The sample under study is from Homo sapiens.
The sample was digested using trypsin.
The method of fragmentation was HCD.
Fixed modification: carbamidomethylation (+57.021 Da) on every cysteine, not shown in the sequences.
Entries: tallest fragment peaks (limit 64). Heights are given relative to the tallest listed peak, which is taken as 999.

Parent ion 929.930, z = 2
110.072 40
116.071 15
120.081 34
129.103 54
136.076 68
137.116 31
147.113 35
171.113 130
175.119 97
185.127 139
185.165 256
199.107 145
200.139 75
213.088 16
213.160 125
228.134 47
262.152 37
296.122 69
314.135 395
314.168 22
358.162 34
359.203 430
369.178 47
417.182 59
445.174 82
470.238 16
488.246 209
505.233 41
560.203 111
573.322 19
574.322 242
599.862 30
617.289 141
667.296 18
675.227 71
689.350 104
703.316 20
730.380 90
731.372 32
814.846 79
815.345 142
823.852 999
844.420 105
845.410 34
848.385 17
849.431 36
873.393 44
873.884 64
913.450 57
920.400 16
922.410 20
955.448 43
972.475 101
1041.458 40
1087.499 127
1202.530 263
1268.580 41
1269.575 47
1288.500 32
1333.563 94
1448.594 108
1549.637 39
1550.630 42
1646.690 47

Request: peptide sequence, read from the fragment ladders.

The precursor sits at m/z 929.930 with charge 2+, so the neutral mass is 1857.845 Da.

y series, reading in from the C-terminus, initial value water plus a proton (19.018):
y1 175.119: +156.101 = R
y2 262.152: +87.033 = S
y3 359.203: +97.051 = P
y4 488.246: +129.043 = E
y5 617.289: +129.043 = E
y6 730.380: +113.091 = L/I
y7 844.420: +114.040 = N
y8 972.475: +128.055 = Q
y9 1087.499: +115.024 = D
y10 1202.530: +115.031 = perhaps D
y11 1333.563: +131.033 = M
y12 1448.594: +115.031 = D
y13 1549.637: +101.043 = T
y14 1646.690: +97.053 = P
Delta mass, final y ion to intact peptide (MH+): 212.16 = a gap that could be L/I + V

Partial sequence: <gap 212.16>PTDM<gap 115.031>DQNLEEPSR. I and L are not distinguished.

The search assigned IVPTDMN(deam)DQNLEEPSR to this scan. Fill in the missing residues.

212.16 Da is IV, whose residues add up to 212.152.
115.031 Da is N(deam), whose residues add up to 115.027.
Calculated mass 1857.841 Da; observed 1857.845 Da.

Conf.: almost certain
Fragment annotation: int PT-28 at 171.113; y1 at 175.119; a2 at 185.165; int PT at 199.107; int NL-28 at 200.139; b2 at 213.160; int NL at 228.134; y2 at 262.152; int PTD-18 at 296.122; int PTD at 314.135; y3 at 359.203; int PTDM at 445.174; y4-18 at 470.238; y4 at 488.246; int PTDMN(deam) at 560.203; y5 at 617.289; y11(2+) at 667.296; int PTDMN(deam)D at 675.227; y6 at 730.380; y14-18(2+) at 814.846; y14-17(2+) at 815.345; y14(2+) at 823.852; y7 at 844.420; y15(2+) at 873.393; y8-17 at 955.448; y8 at 972.475; y9 at 1087.499; y10 at 1202.530; y11 at 1333.563; y12 at 1448.594; y13 at 1549.637; y13+i at 1550.630; y14 at 1646.690